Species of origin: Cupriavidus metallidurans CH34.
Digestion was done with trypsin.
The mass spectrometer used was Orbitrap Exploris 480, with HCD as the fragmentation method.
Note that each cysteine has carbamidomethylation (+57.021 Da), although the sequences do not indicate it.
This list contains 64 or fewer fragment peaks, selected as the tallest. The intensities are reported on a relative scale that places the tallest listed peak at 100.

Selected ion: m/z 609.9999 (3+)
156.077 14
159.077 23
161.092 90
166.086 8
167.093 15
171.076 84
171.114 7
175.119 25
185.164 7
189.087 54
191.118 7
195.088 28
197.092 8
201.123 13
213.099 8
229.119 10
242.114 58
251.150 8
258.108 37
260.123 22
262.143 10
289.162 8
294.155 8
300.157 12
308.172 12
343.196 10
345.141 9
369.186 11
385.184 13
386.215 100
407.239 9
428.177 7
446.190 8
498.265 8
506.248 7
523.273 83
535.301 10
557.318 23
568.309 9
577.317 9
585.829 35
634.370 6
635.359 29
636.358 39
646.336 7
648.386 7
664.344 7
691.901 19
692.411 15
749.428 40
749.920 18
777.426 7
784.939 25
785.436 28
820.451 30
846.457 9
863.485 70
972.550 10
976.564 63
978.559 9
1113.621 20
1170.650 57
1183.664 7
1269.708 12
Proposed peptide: TSAADLVGHLNLIHPNR
Conf.: high, 99%
PTMs: none; Chemical formula: C79H130N26O24; Calculated mass: 1826.9751 Da; Mass error: +1.5 ppm; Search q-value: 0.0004; Protein: HPr kinase/phosphorylase (hprK, Q1LRP1); Protein positions: 43-59; Organism: Cupriavidus metallidurans; Observed mass: 1826.978 Da; Order not shown by the fragments: T1-S2, A4-D5
Marked peaks:
156.077 14 unknown
159.077 23 SA internal
161.092 90 a2
166.086 8 unknown
167.093 15 GH-CO internal
171.076 84 b2-H2O
171.114 7 unknown
175.119 25 y1
185.164 7 unknown
189.087 54 b2
191.118 7 unknown
195.088 28 GH internal
197.092 8 unknown
201.123 13 DL-CO internal
213.099 8 unknown
229.119 10 DL internal
242.114 58 b3-H2O
251.150 8 HL internal
258.108 37 AAD internal
260.123 22 b3
262.143 10 y4 2+
289.162 8 y2
294.155 8 VGH internal
300.157 12 ADL internal
308.172 12 GHL internal
343.196 10 unknown
345.141 9 SAAD internal
369.186 11 y3-NH3
385.184 13 unknown
386.215 100 y3
407.239 9 LVGH internal
428.177 7 b5-H2O
446.190 8 b5
498.265 8 unknown
506.248 7 y4-NH3
523.273 83 y4
535.301 10 unknown
557.318 23 y9 2+
568.309 9 unknown
577.317 9 y10-NH3 2+
585.829 35 y10 2+
634.370 6 unknown
635.359 29 y11 2+
636.358 39 y5
646.336 7 unknown
648.386 7 unknown
664.344 7 unknown
691.901 19 y12 2+
692.411 15 unknown
749.428 40 y6
749.920 18 unknown
777.426 7 unknown
784.939 25 y14 2+
785.436 28 y14 2+ 13C
820.451 30 y15 2+
846.457 9 y7-NH3
863.485 70 y7
972.550 10 unknown
976.564 63 y8
978.559 9 unknown
1113.621 20 y9
1170.650 57 y10
1183.664 7 unknown
1269.708 12 y11